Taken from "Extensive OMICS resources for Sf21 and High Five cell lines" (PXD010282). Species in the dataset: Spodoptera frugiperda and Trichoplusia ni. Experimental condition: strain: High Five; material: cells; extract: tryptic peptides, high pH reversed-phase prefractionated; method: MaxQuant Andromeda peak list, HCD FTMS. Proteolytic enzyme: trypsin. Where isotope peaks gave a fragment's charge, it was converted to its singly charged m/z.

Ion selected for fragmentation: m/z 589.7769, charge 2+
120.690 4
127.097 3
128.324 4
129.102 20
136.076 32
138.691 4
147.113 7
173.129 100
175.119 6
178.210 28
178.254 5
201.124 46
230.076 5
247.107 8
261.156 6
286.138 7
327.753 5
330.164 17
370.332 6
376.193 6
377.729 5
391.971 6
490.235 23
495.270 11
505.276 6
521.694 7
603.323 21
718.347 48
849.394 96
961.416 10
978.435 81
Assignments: 173.13 = a2; 175.12 = y1; 201.12 = b2; 330.16 = b3; 376.19 = y3; 490.24 = y4; 603.32 = y5; 718.35 = y6; 849.39 = y7; 961.42 = y8-NH3; 978.44 = y8
Best hit: SLEMDLNNSR (almost certain)
Elemental formula: C46H79N15O19S
Calculated monoisotopic mass: 1177.5397 Da
Precursor error: -0.4 ppm
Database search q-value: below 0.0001
Organism: Trichoplusia ni
Stretches of unproven order: S1-L2, N8-S9